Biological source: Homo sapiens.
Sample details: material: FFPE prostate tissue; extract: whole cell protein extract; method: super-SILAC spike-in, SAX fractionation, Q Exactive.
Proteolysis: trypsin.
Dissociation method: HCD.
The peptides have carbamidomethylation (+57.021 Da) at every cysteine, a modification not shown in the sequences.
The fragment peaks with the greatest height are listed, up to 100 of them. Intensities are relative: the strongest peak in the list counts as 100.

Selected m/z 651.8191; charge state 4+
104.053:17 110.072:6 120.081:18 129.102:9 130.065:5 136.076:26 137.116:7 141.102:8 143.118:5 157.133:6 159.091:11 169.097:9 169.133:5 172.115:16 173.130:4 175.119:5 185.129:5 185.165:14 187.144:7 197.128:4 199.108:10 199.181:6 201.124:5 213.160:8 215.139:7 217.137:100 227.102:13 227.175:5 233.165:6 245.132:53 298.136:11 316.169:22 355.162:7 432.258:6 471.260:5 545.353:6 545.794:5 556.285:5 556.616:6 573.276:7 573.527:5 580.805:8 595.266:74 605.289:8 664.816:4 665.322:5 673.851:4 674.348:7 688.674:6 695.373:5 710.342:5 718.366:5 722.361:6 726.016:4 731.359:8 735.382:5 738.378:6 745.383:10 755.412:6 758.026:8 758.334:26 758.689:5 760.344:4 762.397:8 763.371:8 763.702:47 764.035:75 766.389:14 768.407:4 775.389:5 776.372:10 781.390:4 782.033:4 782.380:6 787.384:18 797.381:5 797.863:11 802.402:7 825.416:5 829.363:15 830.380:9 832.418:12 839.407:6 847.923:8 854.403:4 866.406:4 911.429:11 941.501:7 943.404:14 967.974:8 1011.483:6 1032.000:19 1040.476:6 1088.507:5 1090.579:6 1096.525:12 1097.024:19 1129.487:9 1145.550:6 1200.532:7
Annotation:
ion	m/z
y1	175.119
y4	595.266
y4++	298.136
y5	758.334
y6	829.363
y7	943.404
y8	1129.487
y9	1200.532
y10++	664.816
y12++	797.863
y13++	854.403
y14++	911.429
y15++	967.974
y17++	1032.000
y18++	1096.525
y18+++	731.359
y19+++	763.702
y20+++	787.384
b2	245.132
b3	316.169
b14++	738.378
a2	217.137
int AP-CO	141.102
int LA-CO	157.133
int AP	169.097
int LA	185.129
int PE-CO	199.108
int PE	227.102
int APEG	355.162
M immonium	104.053
H immonium	110.072
Y immonium	136.076
W immonium	159.091
y10++ 13C	665.322
y19+++ 13C	764.035
y18++ 13C	1097.024
Assignment: MLAPEGALNIHEKAWNAYPYCR
Est. probability: 99%
Mass error: +2.3 ppm
From protein: Phosphatidylinositol transfer protein alpha isoform (PITPNA, Q00169)
Neutral mass: 2603.247 Da
Order taken from the database: M1-L2, G6-A7, H11-E12, P19-C21